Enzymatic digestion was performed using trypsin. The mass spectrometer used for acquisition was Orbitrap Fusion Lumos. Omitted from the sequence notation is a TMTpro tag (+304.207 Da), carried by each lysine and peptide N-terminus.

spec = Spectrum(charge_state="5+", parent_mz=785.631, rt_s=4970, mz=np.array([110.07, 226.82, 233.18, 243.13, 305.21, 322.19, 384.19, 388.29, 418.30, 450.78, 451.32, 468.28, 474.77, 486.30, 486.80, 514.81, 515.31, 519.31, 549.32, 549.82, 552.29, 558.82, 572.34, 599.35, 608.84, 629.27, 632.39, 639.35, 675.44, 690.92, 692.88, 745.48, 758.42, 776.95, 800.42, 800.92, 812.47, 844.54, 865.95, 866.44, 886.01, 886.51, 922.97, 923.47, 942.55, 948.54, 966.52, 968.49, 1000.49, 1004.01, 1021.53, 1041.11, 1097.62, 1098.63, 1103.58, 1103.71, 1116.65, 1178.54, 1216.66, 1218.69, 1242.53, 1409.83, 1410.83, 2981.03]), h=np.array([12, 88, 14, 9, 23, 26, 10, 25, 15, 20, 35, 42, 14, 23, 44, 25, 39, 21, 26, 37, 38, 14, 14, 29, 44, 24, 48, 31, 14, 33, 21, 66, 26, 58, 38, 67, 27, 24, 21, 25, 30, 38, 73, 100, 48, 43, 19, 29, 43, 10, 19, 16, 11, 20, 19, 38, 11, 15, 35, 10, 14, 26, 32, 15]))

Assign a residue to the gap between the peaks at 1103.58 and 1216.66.
Observed difference: 113.08. Matching residue: leucine or isoleucine (L/I). Residue mass: 113.08.

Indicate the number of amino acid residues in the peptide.
28 residues in total.

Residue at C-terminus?
Lysine (K).

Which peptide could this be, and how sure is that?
{"TLADNFHIPATNMNPVIFAGDKPGQNTK": "firm, 98%"}

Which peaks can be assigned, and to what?
  451.32 y1
  948.54 y6
  474.77 y6²⁺
  690.92 y7²⁺
  776.95 y9²⁺
  812.47 y10²⁺
  886.01 y11²⁺
  942.55 y12²⁺
  1097.62 y15²⁺
  966.52 b6
  1103.58 b7
  552.29 b7²⁺
  1216.66 b8
  608.84 b8²⁺
  692.88 b10²⁺
  800.42 b12²⁺
  865.95 b13²⁺
  922.97 b14²⁺
  384.19 int(PATN)
  629.27 int(PATNMN)
  110.07 H immonium
  305.21 whole tag
  800.92 b12²⁺+i
  866.44 b13²⁺+i
  886.51 y11²⁺+i
  923.47 b14²⁺+i

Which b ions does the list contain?
b6, b7, b8, b10, b12, b13 and b14.

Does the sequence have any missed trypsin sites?
Zero missed sites.

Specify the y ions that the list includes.
y1, y6, y7, y9, y10, y11, y12 and y15.